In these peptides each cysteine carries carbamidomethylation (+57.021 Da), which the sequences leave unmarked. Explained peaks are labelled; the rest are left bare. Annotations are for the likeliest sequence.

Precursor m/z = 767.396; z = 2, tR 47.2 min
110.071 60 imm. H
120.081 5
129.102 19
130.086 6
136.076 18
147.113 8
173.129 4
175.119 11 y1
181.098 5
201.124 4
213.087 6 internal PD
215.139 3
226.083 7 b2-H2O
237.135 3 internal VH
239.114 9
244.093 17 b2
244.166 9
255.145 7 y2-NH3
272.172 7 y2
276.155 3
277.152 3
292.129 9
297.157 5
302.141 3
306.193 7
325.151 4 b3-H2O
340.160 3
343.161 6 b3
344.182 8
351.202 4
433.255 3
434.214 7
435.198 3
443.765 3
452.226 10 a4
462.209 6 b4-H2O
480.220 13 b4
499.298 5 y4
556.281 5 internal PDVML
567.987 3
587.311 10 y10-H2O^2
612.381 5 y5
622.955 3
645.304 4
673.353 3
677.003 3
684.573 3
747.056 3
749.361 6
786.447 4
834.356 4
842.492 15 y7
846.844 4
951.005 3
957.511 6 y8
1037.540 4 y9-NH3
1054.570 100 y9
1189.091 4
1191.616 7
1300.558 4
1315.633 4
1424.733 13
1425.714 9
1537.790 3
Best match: ENVHPDVMLVQPR
Match confidence: 99%
Modifications: none; Formula: C66H108N20O20S; Calculated mass: 1532.7769 Da; Matched intensity: 56%; Protein match: Importin subunit beta-1 (KPNB1, Q14974); Protein positions: 781-793; Organism: Homo sapiens; Observed mass: 1532.777 Da; Residues whose order the peaks leave open: E1-N2, V7-M8, V10-Q11

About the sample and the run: Sample source (organism): Homo sapiens. Conditions of this sample: clinical group: histologically normal; time: adult; material: B cells; extract: basic reversed-phase peptide fractionation; method: basic reversed-phase fractionation, LTQ Orbitrap Elite; fraction: 02. Fragmentation = HCD.